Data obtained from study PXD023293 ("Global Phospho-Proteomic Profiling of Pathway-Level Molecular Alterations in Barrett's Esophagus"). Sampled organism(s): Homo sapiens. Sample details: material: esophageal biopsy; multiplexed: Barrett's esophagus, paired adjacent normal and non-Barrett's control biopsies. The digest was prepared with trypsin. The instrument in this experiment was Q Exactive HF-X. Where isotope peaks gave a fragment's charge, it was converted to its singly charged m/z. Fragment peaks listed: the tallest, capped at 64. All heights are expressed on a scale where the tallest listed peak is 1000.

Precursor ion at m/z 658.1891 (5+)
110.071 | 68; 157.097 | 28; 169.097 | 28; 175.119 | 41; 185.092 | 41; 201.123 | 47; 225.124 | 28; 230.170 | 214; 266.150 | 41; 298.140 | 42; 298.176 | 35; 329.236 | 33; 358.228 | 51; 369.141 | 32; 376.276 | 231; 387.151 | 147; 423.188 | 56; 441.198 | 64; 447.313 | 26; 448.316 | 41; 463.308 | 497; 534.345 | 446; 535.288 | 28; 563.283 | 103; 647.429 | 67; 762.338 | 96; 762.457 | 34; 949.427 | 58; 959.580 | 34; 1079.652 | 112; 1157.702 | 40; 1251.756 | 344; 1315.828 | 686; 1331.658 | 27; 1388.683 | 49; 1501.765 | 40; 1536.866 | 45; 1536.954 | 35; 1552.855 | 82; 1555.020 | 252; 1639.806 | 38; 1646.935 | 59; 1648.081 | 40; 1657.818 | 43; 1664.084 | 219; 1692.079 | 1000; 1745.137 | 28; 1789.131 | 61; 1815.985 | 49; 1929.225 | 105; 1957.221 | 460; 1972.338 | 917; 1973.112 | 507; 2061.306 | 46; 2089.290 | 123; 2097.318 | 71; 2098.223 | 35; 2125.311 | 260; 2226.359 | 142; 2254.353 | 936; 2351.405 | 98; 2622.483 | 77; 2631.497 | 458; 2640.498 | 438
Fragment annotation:
* 376.276 = y(1)
* 463.308 = y(2)
* 534.345 = y(3)
* 647.429 = y(4)
* 762.457 = y(5)
* 1555.020 = b(8)
* 1692.079 = b(9)
* 1789.131 = b(10)
* 1957.221 = b(12)
* 2125.311 = b(14)
* 2254.353 = b(15)
* 2351.405 = b(16)
* 2640.498 = b(19)
* 2622.483 = b(19)-H2O
* 1664.084 = a(9)
* 1929.225 = a(12)
* 2097.318 = a(14)
* 2226.359 = a(15)
* 157.097 = int PS-CO
* 169.097 = int PA
* 185.092 = int PS
* 266.150 = int PPA
* 298.140 = int PAE
* 387.151 = int PSSD
* 563.283 = int PPAPAE
* 110.071 = H immonium
* 230.170 = intact tag
Proposed peptide: [TMT6plex]-EK[TMT6plex]GPTLLK[TMT6plex]HPPAPAEPSSDLASK[TMT6plex], probability 0.99
Mods: a TMT 6/10/11-plex tag on the N-terminus, a TMT 6/10/11-plex tag on K2, a TMT 6/10/11-plex tag on K8 and a TMT 6/10/11-plex tag on K23 | Calculated mass: 3285.9108 Da | Share of listed intensity explained: 58% | Bonds covered: 12 of 22 | Protein's organism: Homo sapiens | Precursor neutral mass: 3285.909 Da